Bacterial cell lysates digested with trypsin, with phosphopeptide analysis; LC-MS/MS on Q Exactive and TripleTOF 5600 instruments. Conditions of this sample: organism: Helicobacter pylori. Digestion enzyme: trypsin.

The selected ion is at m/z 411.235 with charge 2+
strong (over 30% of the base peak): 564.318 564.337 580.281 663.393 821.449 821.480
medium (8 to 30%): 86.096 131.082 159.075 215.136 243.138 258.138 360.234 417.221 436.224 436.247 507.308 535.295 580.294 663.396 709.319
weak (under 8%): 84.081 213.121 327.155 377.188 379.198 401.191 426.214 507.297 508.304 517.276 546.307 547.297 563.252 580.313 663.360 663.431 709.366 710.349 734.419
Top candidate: SAVGFGRK (confident, 98%)
Formula: C36H60N12O10
Share of listed intensity explained: 27%
Cleavages seen: 5 of 7
Stretches of unproven order: G6-K8
Labelled peaks:
- 360.234: y3
- 507.308: y4
- 564.318: y5
- 663.393: y6
- 734.419: y7
- 159.075: b2
- 258.138: b3
- 547.297: y5-NH3
- 131.082: a2
- 84.081: imm. K-NH3